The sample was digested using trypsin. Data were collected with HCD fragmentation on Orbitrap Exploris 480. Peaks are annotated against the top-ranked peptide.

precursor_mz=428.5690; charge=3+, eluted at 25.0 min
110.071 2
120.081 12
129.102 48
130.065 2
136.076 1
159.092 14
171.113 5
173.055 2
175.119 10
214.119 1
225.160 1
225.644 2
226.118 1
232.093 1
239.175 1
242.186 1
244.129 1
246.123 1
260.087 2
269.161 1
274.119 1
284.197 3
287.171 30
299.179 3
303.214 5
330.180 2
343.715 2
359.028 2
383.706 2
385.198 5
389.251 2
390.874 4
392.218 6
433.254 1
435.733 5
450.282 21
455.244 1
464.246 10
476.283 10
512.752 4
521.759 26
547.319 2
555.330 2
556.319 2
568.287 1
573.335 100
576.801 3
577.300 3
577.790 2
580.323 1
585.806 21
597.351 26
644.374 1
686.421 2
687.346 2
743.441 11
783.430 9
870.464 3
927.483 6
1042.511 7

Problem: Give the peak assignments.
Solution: y1 at 175.119; y2 at 303.214; y3 at 450.282; y3++ at 225.644; y4 at 597.351; y4++ at 299.179; y5 at 783.430; y5++ at 392.218; y6 at 870.464; y6++ at 435.733; y7 at 927.483; y7++ at 464.246; y8 at 1042.511; y8++ at 521.759; y9++ at 585.806; y9+++ at 390.874; b2 at 242.186; b6 at 687.346; y3-NH3 at 433.254; y4-NH3 at 580.323; y5-NH3++ at 383.706; y7-H2O++ at 455.244; y8-H2O++ at 512.752; y9-H2O++ at 576.801; b2-NH3 at 225.160; int DG at 173.055; int KD at 244.129; int SW-CO at 246.123; int DGS at 260.087; int SW at 274.119; imm. F at 120.081; imm. W at 159.092; y9-H2O++ M+1 at 577.300

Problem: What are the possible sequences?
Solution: LKDGSWFFKR
Confidence: 99%
Probably co-isolated: LGIPSTLR, 2+, precursor 428.77. Ions: b2 at 171.113; b3 at 284.197; y3 at 389.251; y4 at 476.283; y5 at 573.335; y6 at 686.421; y7 at 743.441